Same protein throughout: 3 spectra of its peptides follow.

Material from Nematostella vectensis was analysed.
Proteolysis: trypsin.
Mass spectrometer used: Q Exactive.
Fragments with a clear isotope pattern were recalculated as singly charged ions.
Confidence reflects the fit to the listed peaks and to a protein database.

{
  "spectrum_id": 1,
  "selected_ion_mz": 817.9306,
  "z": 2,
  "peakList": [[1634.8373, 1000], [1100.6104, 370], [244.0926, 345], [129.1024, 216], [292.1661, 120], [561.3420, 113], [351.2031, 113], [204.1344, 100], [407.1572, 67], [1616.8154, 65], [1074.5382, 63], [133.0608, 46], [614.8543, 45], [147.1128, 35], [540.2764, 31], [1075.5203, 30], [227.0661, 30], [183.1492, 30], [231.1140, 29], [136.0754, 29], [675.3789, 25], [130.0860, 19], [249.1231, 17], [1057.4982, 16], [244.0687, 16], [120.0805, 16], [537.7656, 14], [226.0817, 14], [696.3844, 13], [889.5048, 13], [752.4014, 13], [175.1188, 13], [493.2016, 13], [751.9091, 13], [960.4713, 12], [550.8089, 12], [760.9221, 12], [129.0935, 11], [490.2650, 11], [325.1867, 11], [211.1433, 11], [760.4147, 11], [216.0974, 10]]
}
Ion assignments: y1 +K (147.1128); y2 +G (204.1344); y3 +F (351.2031); y5 +PI (561.3420); y6 +N (675.3789); y8 +TL (889.5048); y10 +PN (1100.6104); y10(2+) (550.8089); y11(2+) +K (614.8543); y12(2+) +Y (696.3844); y13(2+) +Q (760.4147); b2 +DQ (244.0926); b3 +Y (407.1572); b8 (960.4713); b9 +N (1074.5382); b9(2+) (537.7656); y1-H2O (129.1024); y1-NH3 (130.0860); y13-NH3(2+) (751.9091); b2-H2O (226.0817); b2-NH3 (227.0661); b9-NH3 (1057.4982); a2 (216.0974); int(PI-CO) (183.1492); int(PI) (211.1433); int(YK) (292.1661); int(LNP) (325.1867); int(PNTLN) (540.2764); immonium F (120.0805); immonium Y (136.0754); y13(2+) 13C (760.9221)
Best hit: DQYKPNTLNPIFGK
Confidence: high

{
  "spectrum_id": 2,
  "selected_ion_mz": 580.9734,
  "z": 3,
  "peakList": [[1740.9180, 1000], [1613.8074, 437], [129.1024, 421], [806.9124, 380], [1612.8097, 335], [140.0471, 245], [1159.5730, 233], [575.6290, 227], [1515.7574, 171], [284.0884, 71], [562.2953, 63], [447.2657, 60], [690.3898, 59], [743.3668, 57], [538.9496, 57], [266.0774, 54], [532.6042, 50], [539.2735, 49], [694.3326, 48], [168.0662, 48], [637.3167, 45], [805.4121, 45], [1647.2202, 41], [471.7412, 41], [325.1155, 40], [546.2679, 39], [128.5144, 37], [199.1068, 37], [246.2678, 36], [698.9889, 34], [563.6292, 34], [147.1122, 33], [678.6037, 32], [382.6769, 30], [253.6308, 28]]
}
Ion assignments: y1 +K (147.1122); y4 +SGR (447.2657); y5 +D (562.2953); y6 +K (690.3898); y7 +D (805.4121); y8(2+) +H (471.7412); y11(2+) +SLM (637.3167); y13 +EL (1515.7574); y14 +P (1612.8097); y14(2+) (806.9124); y1-H2O (129.1024); y14 13C (1613.8074)
Best hit: KPELSLMHDKDSGRK
Confidence: high

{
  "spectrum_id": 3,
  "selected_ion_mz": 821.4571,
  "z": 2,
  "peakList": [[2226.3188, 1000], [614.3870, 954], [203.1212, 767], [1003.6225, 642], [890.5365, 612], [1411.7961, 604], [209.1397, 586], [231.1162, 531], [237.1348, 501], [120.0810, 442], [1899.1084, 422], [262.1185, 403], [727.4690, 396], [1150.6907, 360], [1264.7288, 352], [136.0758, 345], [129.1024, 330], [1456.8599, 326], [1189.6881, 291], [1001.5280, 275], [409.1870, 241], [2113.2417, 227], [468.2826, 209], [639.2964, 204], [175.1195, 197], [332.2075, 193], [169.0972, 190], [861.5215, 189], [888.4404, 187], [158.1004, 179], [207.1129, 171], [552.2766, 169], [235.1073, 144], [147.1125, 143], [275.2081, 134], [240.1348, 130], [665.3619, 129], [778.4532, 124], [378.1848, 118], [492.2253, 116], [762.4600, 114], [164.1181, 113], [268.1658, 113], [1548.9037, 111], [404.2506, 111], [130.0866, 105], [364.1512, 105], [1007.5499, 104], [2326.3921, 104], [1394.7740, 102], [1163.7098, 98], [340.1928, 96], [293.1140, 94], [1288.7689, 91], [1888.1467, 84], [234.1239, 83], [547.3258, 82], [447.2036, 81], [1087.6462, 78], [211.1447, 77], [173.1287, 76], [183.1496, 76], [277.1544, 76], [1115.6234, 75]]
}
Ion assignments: y1 +K (147.1125); y2 +K (275.2081); y3 +E (404.2506); y5 +PI (614.3870); y6 +L (727.4690); y7 +Y (890.5365); y8 +L (1003.6225); y9 +F (1150.6907); y10 +N (1264.7288); y11 +F (1411.7961); b2 +MV (231.1162); b3 +F (378.1848); b4 +N (492.2253); b5 +F (639.2964); y1-H2O (129.1024); y1-NH3 (130.0866); y11-NH3 (1394.7740); a2 (203.1212); int(LP-CO) (183.1496); int(LP) (211.1447); int(FN-CO) (234.1239); int(FN) (262.1185); int(LY) (277.1544); int(FNF) (409.1870); int(PIEK) (468.2826); immonium F (120.0810); immonium Y (136.0758)
Best hit: MVFNFLYLPIEKK
Confidence: high

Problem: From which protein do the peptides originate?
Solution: C2 domain-containing protein (NEMVEDRAFT_v1g98802, A7RZG6).